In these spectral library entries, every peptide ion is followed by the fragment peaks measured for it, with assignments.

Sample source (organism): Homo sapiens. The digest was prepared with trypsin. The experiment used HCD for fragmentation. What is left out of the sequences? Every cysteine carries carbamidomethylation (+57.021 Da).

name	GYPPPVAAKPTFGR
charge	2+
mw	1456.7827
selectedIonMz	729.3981
#1 120.080 36 = F immonium
#2 126.054 94
#3 127.086 29
#4 129.101 37
#5 136.076 31 = Y immonium
#6 147.113 25
#7 155.082 87
#8 167.118 59 = int(PP-CO)
#9 169.134 47 = int(PV-CO)
#10 172.108 26
#11 175.119 56 = y1
#12 191.118 55
#13 193.097 103 = a2
#14 195.113 77 = int(PP)
#15 197.128 32 = int(PV)
#16 212.103 86
#17 221.092 36 = b2
#18 229.129 23
#19 242.150 30 = int(VAA)
#20 268.166 90 = int(PVA)
#21 294.181 25 = int(PPV)
#22 297.192 103 = int(AKP)
#23 299.124 46
#24 318.146 31 = b3
#25 325.187 39
#26 326.182 28
#27 339.203 44 = int(PVAA)
#28 365.218 25 = int(PPVA)
#29 391.233 34 = int(PPPV)
#30 396.225 34
#31 424.242 42 = y8 2+
#32 436.256 33 = int(PPVAA)
#33 449.212 27
#34 453.245 32
#35 462.272 37 = int(PPPVA)
#36 515.257 60
#37 515.298 28
#38 522.304 308 = y10 2+
#39 564.353 49 = int(PPVAAK)
#40 570.830 1000 = y11 2+
#41 577.309 185 = y5
#42 586.293 28
#43 591.797 115
#44 602.788 27
#45 619.356 373 = y12 2+
#46 620.307 32
#47 673.327 37
#48 705.405 59 = y6
#49 741.364 23
#50 776.441 117 = y7
#51 787.369 436
#52 823.400 50
#53 847.479 167 = y8
#54 898.403 74
#55 915.428 295
#56 946.548 69 = y9
#57 1028.510 58
#58 1043.599 549 = y10
#59 1085.536 98
#60 1123.617 25 = y11-NH3
#61 1140.652 493 = y11
#62 1182.588 47
#63 1237.706 65 = y12
#64 1239.609 71
Chance of being right: 0.99

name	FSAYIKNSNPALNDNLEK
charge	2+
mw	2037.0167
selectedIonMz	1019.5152
#1 70.066 132 = P immonium
#2 80.271 106
#3 84.081 436 = K-NH3 immonium
#4 86.097 789 = L/I immonium
#5 90.094 113
#6 110.071 344
#7 120.080 352 = F immonium
#8 129.102 770 = y1-H2O
#9 130.086 120 = y1-NH3
#10 136.075 373 = Y immonium
#11 137.116 145
#12 147.112 548 = y1
#13 155.127 89
#14 180.610 280
#15 207.111 140 = a2
#16 208.159 90
#17 217.097 272 = b2-H2O
#18 228.133 91 = int(LN)
#19 235.107 161 = b2
#20 242.186 155 = int(IK)
#21 258.143 294 = y2-H2O
#22 262.102 136
#23 276.154 286 = y2
#24 288.133 1000 = b3-H2O
#25 306.143 783 = b3
#26 322.138 149 = int(SAY)
#27 344.118 110 = int(NDN)
#28 389.238 102 = y3
#29 435.225 269 = int(SAYI)
#30 441.211 926 = a4
#31 469.206 857 = b4
#32 478.165 94
#33 503.280 646 = y4
#34 505.218 92
#35 549.314 113
#36 554.297 289 = a5
#37 558.330 167
#38 564.274 103 = b5-H2O
#39 582.295 319 = b5
#40 618.305 297 = y5
#41 622.334 139
#42 625.347 116
#43 627.343 128
#44 644.377 99
#45 651.291 121
#46 671.356 731
#47 676.375 663
#48 677.369 115
#49 678.876 110
#50 679.868 94
#51 680.365 453
#52 722.421 471
#53 723.342 96
#54 728.873 613 = y13 2+
#55 732.346 423 = y6
#56 816.890 147 = b15-NH3 2+
#57 821.914 231
#58 824.420 103 = b7
#59 826.414 147
#60 1010.522 105
#61 1010.989 103 = precursor-NH3 2+
#62 1011.508 150
#63 1013.512 275 = y9
#64 2019.355 101
Chance of being right: 0.99

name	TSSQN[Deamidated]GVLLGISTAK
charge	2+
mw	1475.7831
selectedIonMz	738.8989
#1 116.071 61
#2 129.102 556 = y1-H2O
#3 130.086 138 = y1-NH3
#4 136.076 454
#5 143.082 99
#6 147.113 261 = y1
#7 161.092 246 = a2
#8 171.077 197 = b2-H2O
#9 181.061 105
#10 183.113 84
#11 189.087 329 = b2
#12 198.087 80 = int(SQ-H2O)
#13 216.098 301 = int(SQ)
#14 218.150 176 = y2
#15 226.120 51
#16 230.114 57
#17 235.144 80
#18 240.098 77
#19 244.129 102
#20 257.126 53
#21 258.108 201 = b3-H2O
#22 258.146 51 = int(GIS)
#23 272.124 135 = int(N[Deamidated]GV)
#24 275.136 92
#25 275.208 114
#26 284.198 53 = int(LLG)
#27 285.120 54
#28 293.146 105
#29 319.198 188 = y3
#30 341.182 56
#31 355.161 205
#32 371.193 68
#33 374.172 124
#34 378.165 65
#35 383.156 186
#36 385.208 120 = int(N[Deamidated]GVL)
#37 386.167 68 = b4-H2O
#38 406.229 573 = y4
#39 434.168 53
#40 496.241 143
#41 498.294 87
#42 519.313 121 = y5
#43 555.313 108
#44 576.335 919 = y6
#45 592.338 176 = y12-H2O 2+
#46 609.325 56
#47 668.400 69
#48 689.420 645 = y7
#49 758.476 57
#50 759.480 93
#51 802.504 706 = y8
#52 812.435 67
#53 830.409 63
#54 831.422 84
#55 887.573 101
#56 901.573 198 = y9
#57 958.591 341 = y10
#58 1001.596 76
#59 1002.602 178
#60 1045.512 53
#61 1055.613 93 = y11-H2O
#62 1073.620 1000 = y11
#63 1184.651 180 = y12-NH3
#64 1288.711 82 = y13
Chance of being right: 0.99